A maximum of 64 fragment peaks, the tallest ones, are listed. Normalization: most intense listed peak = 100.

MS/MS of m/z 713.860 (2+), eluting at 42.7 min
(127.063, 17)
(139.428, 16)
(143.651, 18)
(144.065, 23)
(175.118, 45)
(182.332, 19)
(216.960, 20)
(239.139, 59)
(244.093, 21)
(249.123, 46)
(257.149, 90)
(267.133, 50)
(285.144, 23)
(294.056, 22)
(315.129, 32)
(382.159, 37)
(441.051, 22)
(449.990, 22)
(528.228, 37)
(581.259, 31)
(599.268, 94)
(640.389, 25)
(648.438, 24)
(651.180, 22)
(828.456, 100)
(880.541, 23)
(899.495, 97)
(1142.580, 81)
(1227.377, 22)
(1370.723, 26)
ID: (ac)-EIDQALPGASVER, 0.25
Identified fragments: 175.118 [y1], 828.456 [y8], 899.495 [y9], 1142.580 [y11], 285.144 [b2], 528.228 [b4], 599.268 [b5], 267.133 [b2-H2O], 382.159 [b3-H2O], 581.259 [b5-H2O], 144.065 [a1], 257.149 [a2], 244.093 [internal-DQ], 315.129 [internal-DQA]

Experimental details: Taxon: Flavobacterium johnsoniae UW101. Digestion: trypsin. Spectrometer: Orbitrap Fusion Lumos.